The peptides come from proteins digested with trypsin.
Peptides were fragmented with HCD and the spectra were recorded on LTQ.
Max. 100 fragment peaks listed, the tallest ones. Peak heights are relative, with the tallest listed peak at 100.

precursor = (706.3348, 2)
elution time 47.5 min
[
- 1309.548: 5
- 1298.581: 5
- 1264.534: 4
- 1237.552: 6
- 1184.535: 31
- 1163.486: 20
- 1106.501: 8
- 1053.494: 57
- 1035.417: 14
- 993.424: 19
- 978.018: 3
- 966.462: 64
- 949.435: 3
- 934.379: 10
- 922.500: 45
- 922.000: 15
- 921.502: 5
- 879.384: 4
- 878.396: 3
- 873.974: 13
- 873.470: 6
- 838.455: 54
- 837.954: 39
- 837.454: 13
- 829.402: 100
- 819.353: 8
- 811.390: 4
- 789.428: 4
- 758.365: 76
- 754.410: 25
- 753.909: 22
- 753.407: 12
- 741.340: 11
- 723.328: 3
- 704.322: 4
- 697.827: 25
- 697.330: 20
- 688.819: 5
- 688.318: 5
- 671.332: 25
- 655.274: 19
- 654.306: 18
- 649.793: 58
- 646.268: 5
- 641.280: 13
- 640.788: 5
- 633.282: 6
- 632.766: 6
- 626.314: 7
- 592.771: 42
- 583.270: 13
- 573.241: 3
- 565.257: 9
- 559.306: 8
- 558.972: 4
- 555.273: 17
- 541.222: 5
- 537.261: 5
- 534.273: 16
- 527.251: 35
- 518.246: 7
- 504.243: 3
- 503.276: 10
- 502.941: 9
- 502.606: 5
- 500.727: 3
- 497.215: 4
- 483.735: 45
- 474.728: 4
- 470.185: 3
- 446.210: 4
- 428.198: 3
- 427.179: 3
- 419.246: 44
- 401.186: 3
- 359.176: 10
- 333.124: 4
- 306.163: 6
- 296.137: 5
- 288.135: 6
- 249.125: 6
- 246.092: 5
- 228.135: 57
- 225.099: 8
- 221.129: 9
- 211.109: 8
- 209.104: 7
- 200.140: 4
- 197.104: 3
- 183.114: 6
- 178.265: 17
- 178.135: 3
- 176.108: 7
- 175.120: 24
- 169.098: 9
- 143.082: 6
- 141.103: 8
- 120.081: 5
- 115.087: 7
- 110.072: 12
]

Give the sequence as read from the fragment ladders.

The precursor at m/z 706.3348 with charge 2+ has a neutral mass of 1410.655 Da.

y series, read from the C-terminus, beginning at water plus a proton (19.018):
y1 175.120: +156.102 = R
y2 306.163: +131.043 = M
y3 419.246: +113.083 = L/I
y4 534.273: +115.027 = D
y5 671.332: +137.059 = H
y6 758.365: +87.033 = S
y7 829.402: +71.037 = A
y8 966.462: +137.060 = H
y9 1053.494: +87.032 = S
y10 1184.535: +131.041 = M
y11 1298.581: +114.046 = N
Beyond the last y ion, up to the whole peptide (MH+): 113.08 = L/I

Take a proton (1.007) as the start and read the b series from the N-terminus:
b2 228.135: +227.128 = maybe A + R, or L/I + N, or Q + V; order not shown
b3 359.176: +131.041 = M
b4 446.210: +87.034 = S
b5 583.270: +137.060 = H
b6 654.306: +71.036 = A
b7 741.340: +87.034 = S
b8 878.396: +137.056 = H
b9 993.424: +115.028 = D
b10 1106.501: +113.077 = L/I
b11 1237.552: +131.051 = M
Gap from the last b ion to MH+ - H2O: 156.10 = R

The peptide matched here is INMSHASHDLMR; its mass is calculated as 1410.650 Da. These steps cannot tell L from I.

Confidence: confident
Marked peaks: 110.07 H immonium; 175.12 y1+; 197.10 int SH-CO; 200.14 a2+; 209.10 int HA; 211.11 b2-NH3+; 225.10 int SH; 228.14 b2+; 246.09 int NM; 296.14 int SHA; 306.16 y2+; 333.12 int NMS; 359.18 b3+; 419.25 y3+; 427.18 int MSHA; 428.20 b4-H2O+; 446.21 b4+; 470.19 int NMSH; 474.73 y8-H2O++; 483.74 y8++; 497.22 b9++; 518.25 y9-H2O++; 527.25 y9++; 534.27 y4+; 555.27 a5+; 565.26 b5-H2O+; 583.27 b5+; 592.77 y10++; 626.31 a6+; 640.79 y11-H2O++; 641.28 y11-NH3++; 649.79 y11++; 654.31 b6+; 671.33 y5+; 697.33 prec-H2O++; 697.83 prec-NH3++; 723.33 b7-H2O+; 741.34 b7+; 758.37 y6+; 811.39 y7-H2O+; 829.40 y7+; 878.40 b8+; 949.44 y8-NH3+; 966.46 y8+; 993.42 b9+; 1053.49 y9+; 1106.50 b10+; 1184.54 y10+; 1237.55 b11+; 1298.58 y11+